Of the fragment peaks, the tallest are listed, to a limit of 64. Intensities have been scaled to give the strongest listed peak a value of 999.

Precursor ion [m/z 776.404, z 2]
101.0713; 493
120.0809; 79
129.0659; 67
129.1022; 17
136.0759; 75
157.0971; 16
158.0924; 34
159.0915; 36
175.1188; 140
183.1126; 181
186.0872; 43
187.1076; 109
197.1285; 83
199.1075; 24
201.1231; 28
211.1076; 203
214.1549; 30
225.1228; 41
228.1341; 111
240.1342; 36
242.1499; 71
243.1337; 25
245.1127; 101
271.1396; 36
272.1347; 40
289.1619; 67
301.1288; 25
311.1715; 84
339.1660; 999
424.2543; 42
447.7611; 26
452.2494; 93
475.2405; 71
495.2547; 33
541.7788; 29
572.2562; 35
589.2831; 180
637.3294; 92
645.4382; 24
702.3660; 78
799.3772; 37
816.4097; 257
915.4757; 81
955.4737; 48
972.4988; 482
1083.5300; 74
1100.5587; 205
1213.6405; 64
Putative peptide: (-17.03)-QVQLQGVNINWNR, almost certain
Elemental formula: C68H106N22O20 | Calculated monoisotopic mass: 1550.7954 Da | Intensity explained: 85% | Cleavages seen: 11 of 12
Labelled peaks: 175.1188 -> y1+; 289.1619 -> y2+; 475.2405 -> y3+; 589.2831 -> y4+; 702.3660 -> y5+; 816.4097 -> y6+; 915.4757 -> y7+; 972.4988 -> y8+; 1100.5587 -> y9+; 1213.6405 -> y10+; 211.1076 -> b2+; 339.1660 -> b3+; 452.2494 -> b4+; 637.3294 -> b6+; 158.0924 -> y1-NH3+; 272.1347 -> y2-NH3+; 572.2562 -> y4-NH3+; 799.3772 -> y6-NH3+; 955.4737 -> y8-NH3+; 1083.5300 -> y9-NH3+; 183.1126 -> a2+; 311.1715 -> a3+; 424.2543 -> a4+; 129.1022 -> internal GV-CO; 157.0971 -> internal GV; 186.0872 -> internal QG; 214.1549 -> internal QL-CO; 228.1341 -> internal VQ; 242.1499 -> internal QL; 271.1396 -> internal GVN; 301.1288 -> internal NW; 101.0713 -> Q immonium; 159.0915 -> W immonium

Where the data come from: Species: Synechococcus elongatus PCC 7942 = FACHB-805. Sample details: strain: PCC 7942; material: isolated thylakoid membranes; genotype: wild type; medium: BG11; treatment: growth light (40 µmol photons m-2 s-1); time: 14 days. Peptides were produced with trypsin as the protease. Instrument for these spectra: Q Exactive.